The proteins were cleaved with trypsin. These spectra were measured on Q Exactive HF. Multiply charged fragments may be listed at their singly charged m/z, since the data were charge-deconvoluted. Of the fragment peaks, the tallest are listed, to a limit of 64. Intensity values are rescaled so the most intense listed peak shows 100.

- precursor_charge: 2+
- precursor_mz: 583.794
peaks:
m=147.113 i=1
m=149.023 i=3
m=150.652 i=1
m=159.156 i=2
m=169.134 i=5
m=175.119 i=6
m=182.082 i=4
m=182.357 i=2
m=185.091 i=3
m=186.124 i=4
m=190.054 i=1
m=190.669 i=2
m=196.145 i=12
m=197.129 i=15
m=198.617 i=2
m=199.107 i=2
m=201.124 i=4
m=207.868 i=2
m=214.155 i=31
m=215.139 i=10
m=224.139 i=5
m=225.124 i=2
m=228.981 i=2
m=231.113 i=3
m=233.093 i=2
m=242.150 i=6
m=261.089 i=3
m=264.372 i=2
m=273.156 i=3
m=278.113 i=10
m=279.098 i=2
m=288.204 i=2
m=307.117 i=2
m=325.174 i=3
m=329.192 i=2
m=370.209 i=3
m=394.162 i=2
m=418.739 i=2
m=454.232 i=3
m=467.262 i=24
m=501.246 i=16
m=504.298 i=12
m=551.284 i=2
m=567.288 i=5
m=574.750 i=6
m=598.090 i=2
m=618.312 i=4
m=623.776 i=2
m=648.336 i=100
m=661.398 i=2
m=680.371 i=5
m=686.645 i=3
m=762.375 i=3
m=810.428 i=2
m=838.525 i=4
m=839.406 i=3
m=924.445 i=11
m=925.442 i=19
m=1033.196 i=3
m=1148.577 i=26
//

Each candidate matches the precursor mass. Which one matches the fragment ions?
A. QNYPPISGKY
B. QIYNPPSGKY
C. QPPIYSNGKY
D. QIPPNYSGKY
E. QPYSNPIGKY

B, sequence QIYNPPSGKY. The b and y ion matches total 2 for A, 7 for B, 1 for C, 4 for D and 1 for E.

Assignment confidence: 0.99
Ion assignments:
y6+: 648.336
a2+: 214.155
internal PPSGK: 467.262
y8+: 925.442
b4-H2O+: 501.246
internal YN: 278.113
b2+: 242.150
b2-H2O+: 224.139
internal GK: 186.124
y1+: 182.082
y4+: 454.232
internal SGK: 273.156
internal PSGK: 370.209
b8-H2O+: 839.406
y7+: 762.375
internal PS: 185.091
y5+: 551.284
b2-NH3+: 225.124